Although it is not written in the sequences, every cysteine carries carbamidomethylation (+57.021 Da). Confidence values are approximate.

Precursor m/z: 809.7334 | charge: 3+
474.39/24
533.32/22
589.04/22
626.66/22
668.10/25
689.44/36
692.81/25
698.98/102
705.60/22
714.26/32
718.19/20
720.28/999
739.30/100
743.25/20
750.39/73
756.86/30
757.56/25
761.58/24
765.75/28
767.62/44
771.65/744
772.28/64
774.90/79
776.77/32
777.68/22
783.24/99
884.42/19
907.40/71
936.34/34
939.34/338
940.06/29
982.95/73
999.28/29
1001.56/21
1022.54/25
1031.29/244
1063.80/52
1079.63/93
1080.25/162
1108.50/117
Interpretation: [+27.9949]-SPGPPSPM[+15.9949]VAQGTQTPHRPSTPR
Match probability: 30%
Other contenders: S[+27.9949]PGPPSPM[+15.9949]VAQGTQTPHRPSTPR (confidence 5%)
The doubt is over which residue is modified.
Neutral mass: 2426.178 Da
Peak assignments (first sequence):
y(20)^3: 720.28
y(22)^3: 771.65
y(17)^2: 939.34
y(19)^2: 1031.29
y(21)^2: 1108.50
y(21)^3: 739.30
y(20)^2: 1079.63
y(14)^2: 767.62
y(12)^2: 668.10
b(6)-H2O: 533.32

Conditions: The study covers Mus musculus and Rattus norvegicus. Experimental condition: material: brain membrane fraction; treatment: affinity purification with anti-RTN4R; method: Orbitrap Elite, CID top10. Peptides were generated by digestion with trypsin. Fragments were measured at unit resolution, so match them within 0.5 m/z.